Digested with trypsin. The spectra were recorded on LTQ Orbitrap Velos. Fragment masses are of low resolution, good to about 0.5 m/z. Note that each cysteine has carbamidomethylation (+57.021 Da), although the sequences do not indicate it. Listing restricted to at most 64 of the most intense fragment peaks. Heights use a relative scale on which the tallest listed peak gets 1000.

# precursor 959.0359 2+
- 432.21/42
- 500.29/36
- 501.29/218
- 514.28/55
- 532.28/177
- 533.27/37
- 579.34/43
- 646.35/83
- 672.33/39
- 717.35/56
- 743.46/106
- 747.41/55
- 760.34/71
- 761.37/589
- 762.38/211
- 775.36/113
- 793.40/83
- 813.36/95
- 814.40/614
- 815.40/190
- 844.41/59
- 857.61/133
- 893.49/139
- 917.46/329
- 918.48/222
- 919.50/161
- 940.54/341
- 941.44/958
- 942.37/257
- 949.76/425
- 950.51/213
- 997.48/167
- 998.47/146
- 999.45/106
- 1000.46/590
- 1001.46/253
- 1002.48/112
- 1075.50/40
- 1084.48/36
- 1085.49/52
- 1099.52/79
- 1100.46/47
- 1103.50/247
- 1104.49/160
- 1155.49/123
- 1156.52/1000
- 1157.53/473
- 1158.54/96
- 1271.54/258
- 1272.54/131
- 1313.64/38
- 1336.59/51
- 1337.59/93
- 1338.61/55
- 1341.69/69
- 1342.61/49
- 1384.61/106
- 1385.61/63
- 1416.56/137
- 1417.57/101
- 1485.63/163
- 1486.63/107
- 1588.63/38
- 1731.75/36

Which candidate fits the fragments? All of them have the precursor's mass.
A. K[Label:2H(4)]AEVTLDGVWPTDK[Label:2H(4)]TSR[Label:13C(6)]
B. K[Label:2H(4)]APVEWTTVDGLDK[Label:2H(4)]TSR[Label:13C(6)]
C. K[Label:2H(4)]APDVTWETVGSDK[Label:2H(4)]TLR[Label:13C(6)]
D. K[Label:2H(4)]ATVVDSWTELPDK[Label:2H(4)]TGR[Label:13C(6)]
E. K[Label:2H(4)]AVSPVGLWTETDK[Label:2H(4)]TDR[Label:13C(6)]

Final answer: A, K[Label:2H(4)]AEVTLDGVWPTDK[Label:2H(4)]TSR[Label:13C(6)]. Match counts for b and y ions: 21 for A, 7 for B, 2 for C, 2 for D and 3 for E.

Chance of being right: 0.99
Peak annotations: 432.21 [b4]; 501.29 [y4]; 533.27 [b5]; 646.35 [b6]; 717.35 [y6]; 743.46 [y13++ or b7-H2O]; 761.37 [b7]; 762.38 [b7 isotope]; 793.40 [y14++]; 814.40 [y7]; 815.40 [y7 isotope]; 857.61 [y15++]; 917.46 [b9]; 918.48 [b9 isotope]; 949.76 [precursor-H2O++]; 1000.46 [y8]; 1001.46 [y8 isotope]; 1075.50 [a10]; 1085.49 [b10-H2O]; 1099.52 [y9]; 1100.46 [y9 isotope]; 1103.50 [b10]; 1104.49 [b10 isotope]; 1156.52 [y10]; 1157.53 [y10 isotope]; 1271.54 [y11]; 1272.54 [y11 isotope]; 1384.61 [y12]; 1385.61 [y12 isotope]; 1416.56 [b13]; 1417.57 [b13 isotope]; 1485.63 [y13]; 1486.63 [y13 isotope]